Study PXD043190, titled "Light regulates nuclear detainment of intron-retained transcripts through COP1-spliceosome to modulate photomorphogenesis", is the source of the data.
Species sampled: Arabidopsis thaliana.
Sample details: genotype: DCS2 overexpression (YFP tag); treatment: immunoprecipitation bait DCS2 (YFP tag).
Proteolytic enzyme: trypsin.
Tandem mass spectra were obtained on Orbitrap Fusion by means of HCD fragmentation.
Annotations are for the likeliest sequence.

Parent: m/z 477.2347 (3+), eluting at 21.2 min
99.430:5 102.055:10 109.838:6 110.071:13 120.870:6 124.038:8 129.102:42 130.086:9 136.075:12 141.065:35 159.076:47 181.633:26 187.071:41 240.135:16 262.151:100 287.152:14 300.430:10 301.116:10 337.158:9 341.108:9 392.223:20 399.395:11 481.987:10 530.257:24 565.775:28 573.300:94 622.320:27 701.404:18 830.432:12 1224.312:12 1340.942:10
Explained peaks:
262.15  y2
573.30  y5
287.15  y5^2
830.43  y7
530.26  y9^2
565.78  y10^2
622.32  y11^2
187.07  b2
159.08  a2
301.12  AND internal
102.06  imm. E
Call: GELANDEKPVDSR (confidence 99%)
Modifications: none; Error: -1.5 ppm; Cleavages seen: 6 of 12; From protein: Importin subunit beta-1 (KPNB1, Q9FJD4); Specificity: one end was not made by the enzyme; Residues whose order the peaks leave open: G1-E2, N5-D6, E7-K8, P9-D11, S12-R13